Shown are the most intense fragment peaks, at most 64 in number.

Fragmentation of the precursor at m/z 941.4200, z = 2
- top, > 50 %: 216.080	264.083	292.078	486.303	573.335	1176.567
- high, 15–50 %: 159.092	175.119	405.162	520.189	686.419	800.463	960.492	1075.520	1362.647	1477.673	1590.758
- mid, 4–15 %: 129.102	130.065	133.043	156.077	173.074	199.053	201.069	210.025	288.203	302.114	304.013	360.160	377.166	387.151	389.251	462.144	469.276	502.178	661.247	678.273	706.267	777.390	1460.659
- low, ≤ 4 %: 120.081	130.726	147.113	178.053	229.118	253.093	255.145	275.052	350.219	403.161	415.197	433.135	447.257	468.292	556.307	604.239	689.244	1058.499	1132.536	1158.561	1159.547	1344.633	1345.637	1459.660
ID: C[Carbamidomethyl]MLDWTDC[Carbamidomethyl]NLSPTLR
Match probability: 99%
PTMs: carbamidomethylation on C1 and carbamidomethylation on C8 | Monoisotopic mass: 1880.8219 Da | Intensity explained: 81% | Cleavages seen: 13 of 14 | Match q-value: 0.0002 | Protein match: NACHT, LRR and PYD domains-containing protein 7 (NLRP7, Q8WX94) | Position in protein: 191-205 | Protein's organism: Homo sapiens | Stretches of unproven order: C1-M2
Marked peaks:
a1 133.043
immonium W 159.092
y1 175.119
int. LD 229.118
a2 264.083
y2 288.203
b2 292.078
int. DW 302.114
int. MLD 360.160
a3 377.166
b3-H2O 387.151
y3 389.251
int. DWT 403.161
b3 405.162
int. LDW 415.197
y4-H2O 468.292
y4-NH3 469.276
y4 486.303
b4-H2O 502.178
b4 520.189
y5-NH3 556.307
y5 573.335
a5 678.273
y6 686.419
b5 706.267
y7 800.463
y8 960.492
y9-NH3 1058.499
y9 1075.520
y10-H2O 1158.561
y10-NH3 1159.547
y10 1176.567
y11-H2O 1344.633
y11-H2O iso1 1345.637
y11 1362.647
y12-H2O 1459.660
y12-NH3 1460.659
y12 1477.673
y13 1590.758

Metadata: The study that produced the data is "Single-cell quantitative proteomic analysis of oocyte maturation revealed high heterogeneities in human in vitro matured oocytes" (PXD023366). Source organism: Homo sapiens. Recorded for this sample: material: oocyte (single cell); time: metaphase II; treatment: in vivo maturation. The protein sample was treated with trypsin for digestion. The fragmentation method was HCD, and the measurements were made on Q Exactive HF.